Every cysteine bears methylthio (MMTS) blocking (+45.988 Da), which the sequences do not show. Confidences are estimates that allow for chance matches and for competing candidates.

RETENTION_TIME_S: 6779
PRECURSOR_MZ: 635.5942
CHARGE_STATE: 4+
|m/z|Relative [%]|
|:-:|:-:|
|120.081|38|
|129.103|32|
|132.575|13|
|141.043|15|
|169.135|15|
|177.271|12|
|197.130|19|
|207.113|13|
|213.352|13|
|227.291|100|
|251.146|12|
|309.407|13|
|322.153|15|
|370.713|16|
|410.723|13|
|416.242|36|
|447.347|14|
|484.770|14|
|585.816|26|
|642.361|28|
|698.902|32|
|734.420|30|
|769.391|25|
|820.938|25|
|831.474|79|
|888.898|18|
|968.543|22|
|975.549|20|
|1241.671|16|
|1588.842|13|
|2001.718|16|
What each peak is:
734.420: y6+
831.474: y7+
416.242: y7++
968.543: y8+
484.770: y8++
585.816: y10++
642.361: y11++
698.902: y12++
820.938: y14++
975.549: y17++
769.391: b7-NH3+
169.135: int(PV-CO)
197.130: int(PV)
120.081: imm. F
Leading candidate: QADFKPVLDELLTTHPGLEFLR 90%
Error: -0.2 ppm | Bond coverage: 8 of 21 | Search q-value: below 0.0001 | Neutral mass: 2538.348 Da | Residues whose order the peaks leave open: Q1-K5, P6-L8, D9-E10, G17-R22

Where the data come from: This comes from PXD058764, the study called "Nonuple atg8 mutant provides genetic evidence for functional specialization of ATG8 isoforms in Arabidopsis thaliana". Taxon: Arabidopsis thaliana. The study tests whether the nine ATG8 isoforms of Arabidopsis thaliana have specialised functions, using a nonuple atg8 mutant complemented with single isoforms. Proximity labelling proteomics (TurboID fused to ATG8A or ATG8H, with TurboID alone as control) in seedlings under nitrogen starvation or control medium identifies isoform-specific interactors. Recorded for this sample: strain: Col-0; material: seedlings, 7-day-old; extract: streptavidin pull-down of biotinylated proteins, on-bead trypsin digest. The protease used was trypsin. Instrument and fragmentation method: Orbitrap Exploris 480, HCD.